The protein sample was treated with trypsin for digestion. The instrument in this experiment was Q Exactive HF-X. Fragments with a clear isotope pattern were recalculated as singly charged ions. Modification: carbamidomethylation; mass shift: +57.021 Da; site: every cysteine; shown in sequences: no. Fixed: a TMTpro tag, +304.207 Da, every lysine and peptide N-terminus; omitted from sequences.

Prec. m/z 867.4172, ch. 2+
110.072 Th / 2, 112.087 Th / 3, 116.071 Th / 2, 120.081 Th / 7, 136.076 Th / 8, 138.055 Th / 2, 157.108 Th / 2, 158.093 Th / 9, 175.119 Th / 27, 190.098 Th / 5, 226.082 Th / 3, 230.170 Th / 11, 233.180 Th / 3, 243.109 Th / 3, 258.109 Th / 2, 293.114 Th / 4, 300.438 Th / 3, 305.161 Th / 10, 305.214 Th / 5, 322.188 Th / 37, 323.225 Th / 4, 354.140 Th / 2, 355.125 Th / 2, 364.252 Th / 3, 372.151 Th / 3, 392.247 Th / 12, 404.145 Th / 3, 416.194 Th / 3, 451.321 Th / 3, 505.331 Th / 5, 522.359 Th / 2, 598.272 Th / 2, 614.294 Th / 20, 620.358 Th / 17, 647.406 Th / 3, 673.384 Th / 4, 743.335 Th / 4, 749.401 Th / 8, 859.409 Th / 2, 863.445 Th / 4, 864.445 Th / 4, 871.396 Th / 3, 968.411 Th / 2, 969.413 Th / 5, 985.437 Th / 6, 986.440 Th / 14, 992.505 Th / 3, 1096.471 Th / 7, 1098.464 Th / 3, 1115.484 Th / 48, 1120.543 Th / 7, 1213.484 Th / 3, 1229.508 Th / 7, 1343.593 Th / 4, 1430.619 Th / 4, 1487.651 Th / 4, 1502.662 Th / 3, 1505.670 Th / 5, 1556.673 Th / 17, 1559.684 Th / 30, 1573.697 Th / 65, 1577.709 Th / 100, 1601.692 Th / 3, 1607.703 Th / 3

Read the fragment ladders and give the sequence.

Charge 2+ and m/z 867.4172 put the neutral mass of the precursor at 1732.820 Da.

y series, read from the C-terminus, beginning at water plus a proton (19.018):
y1 175.119: +156.101 = R
y2 322.188: +147.069 = F
y4 614.294: +292.106 = a gap that could be E + Y
y5 743.335: +129.041 = E
y6 871.396: +128.061 = Q
y7 985.437: +114.041 = N
y9 1229.508: +244.071 = a gap that could be D + E, or M(+15.99) + P
Delta (MH+ - last y): 504.32 = a gap that could be L/I + S, or T + V, after taking off the terminal +304.21

b series read N-terminus first; origin at a proton (1.007):
b1 392.247: +391.240 = S with the terminal +304.21
b2 505.331: +113.084 = L/I
b3 620.358: +115.027 = D
b4 749.401: +129.043 = E
b5 863.445: +114.044 = N
b7 1120.543: +257.098 = a gap that could be A + W, or C(+57.02) + P, or E + Q

These singly charged ions give only part of the sequence: SLDENQE<gap 292.106>FR. Each L may be isoleucine.

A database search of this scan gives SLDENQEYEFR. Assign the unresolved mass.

YE accounts for the 292.106 gap (calc. 292.106).
The whole peptide comes to 1732.823 Da, against 1732.820 measured.

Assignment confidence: 99%
Explained peaks:
y1	175.119
y2	322.188
y4	614.294
y5	743.335
y6	871.396
y7	985.437
y9	1229.508
b1	392.247
b2	505.331
b3	620.358
b4	749.401
b5	863.445
b7	1120.543
y1-H2O	157.108
y1-NH3	158.093
y2-NH3	305.161
y7-NH3	968.411
y8-H2O	1096.471
a1	364.252
internal ENQ-H2O	354.140
internal ENQ	372.151
imm. R-NH3	112.087
imm. F	120.081
imm. Y	136.076
cleaved tag	305.214
b5 M+1	864.445